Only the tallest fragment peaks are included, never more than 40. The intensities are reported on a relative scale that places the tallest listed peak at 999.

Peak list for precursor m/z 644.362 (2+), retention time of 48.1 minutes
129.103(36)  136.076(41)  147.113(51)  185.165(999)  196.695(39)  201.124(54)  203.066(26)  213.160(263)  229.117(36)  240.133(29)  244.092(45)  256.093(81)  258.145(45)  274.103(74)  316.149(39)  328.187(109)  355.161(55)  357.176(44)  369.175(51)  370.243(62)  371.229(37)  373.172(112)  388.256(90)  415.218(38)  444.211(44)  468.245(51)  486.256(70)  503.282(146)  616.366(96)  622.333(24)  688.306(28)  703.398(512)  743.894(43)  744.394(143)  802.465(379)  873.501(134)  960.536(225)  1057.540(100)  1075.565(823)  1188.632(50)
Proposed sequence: VIDSAVSIDQLK (confident, 99%)
Chemical formula: C56H98N14O20; Calculated monoisotopic mass: 1286.7082 Da; Intensity explained: 89%; Bond coverage: 9 of 11; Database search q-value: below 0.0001; Source protein: ubiquitinyl hydrolase 1 (SMACR_12609, A0A8S8ZXM1); Protein positions: 600-611; Organism: Sordaria macrospora; Order not fixed by the main ion series: V1-I2, Q10-L11
What each peak is: {"129.103": "y(1)-H2O", "147.113": "y(1)", "185.165": "a(2)", "201.124": "SI internal", "203.066": "DS internal", "213.160": "b(2)", "229.117": "ID internal", "240.133": "SAV-H2O internal", "244.092": "DQ internal", "256.093": "DSA-H2O internal", "258.145": "SAV internal", "274.103": "DSA internal", "316.149": "IDS internal", "328.187": "b(3)", "357.176": "IDQ internal", "370.243": "y(3)-H2O", "371.229": "y(3)-NH3", "373.172": "DSAV internal", "388.256": "y(3)", "415.218": "b(4)", "444.211": "SIDQ internal", "468.245": "b(5)-H2O", "486.256": "b(5)", "503.282": "y(4)", "616.366": "y(5)", "703.398": "y(6)", "802.465": "y(7)", "873.501": "y(8)", "960.536": "y(9)", "1075.565": "y(10)"}

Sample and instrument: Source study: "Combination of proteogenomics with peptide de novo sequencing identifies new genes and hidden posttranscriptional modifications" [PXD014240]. This sample is of Sordaria macrospora origin. Conditions of this sample: strain: R19027 (wild type); genotype: wild type; genome: PRJNA391581; material: mycelium; time: 7 days; medium: BMM liquid medium; method: trypsin digestion, pH 8. Proteins were proteolysed with trypsin.